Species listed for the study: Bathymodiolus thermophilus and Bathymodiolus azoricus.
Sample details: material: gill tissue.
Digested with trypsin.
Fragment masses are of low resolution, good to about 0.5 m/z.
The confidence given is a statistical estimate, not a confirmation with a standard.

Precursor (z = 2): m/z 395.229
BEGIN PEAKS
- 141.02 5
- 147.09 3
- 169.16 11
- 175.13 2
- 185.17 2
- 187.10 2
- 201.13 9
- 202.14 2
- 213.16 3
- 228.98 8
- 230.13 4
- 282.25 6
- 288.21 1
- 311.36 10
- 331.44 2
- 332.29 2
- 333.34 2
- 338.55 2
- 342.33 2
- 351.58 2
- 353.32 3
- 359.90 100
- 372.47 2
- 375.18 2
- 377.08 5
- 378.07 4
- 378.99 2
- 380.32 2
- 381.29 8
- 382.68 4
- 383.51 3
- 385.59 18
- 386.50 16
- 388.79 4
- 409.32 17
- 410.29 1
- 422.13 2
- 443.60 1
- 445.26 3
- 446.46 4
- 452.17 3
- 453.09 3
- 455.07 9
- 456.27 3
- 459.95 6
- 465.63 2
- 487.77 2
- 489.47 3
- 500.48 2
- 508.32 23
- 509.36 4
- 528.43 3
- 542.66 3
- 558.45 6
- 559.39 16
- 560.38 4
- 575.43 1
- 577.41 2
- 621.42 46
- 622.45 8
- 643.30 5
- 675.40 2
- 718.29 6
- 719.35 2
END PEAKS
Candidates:
1) APLVFDK 0.98
Mods: none
Calculated mass: 788.4432 Da
Share of listed intensity explained: 56%
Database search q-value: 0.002
Precursor neutral mass: 788.443 Da
Residues whose order the peaks leave open: none
What each peak is:
y1 147.09
y3 409.32
y4 508.32
y5 621.42
y5++ 311.36
y6++ 359.90
b2 169.16
b3 282.25
b4 381.29
b5 528.43
b6 643.30
a4 353.32
y3 M+1 410.29
y4 M+1 509.36
y5 M+1 622.45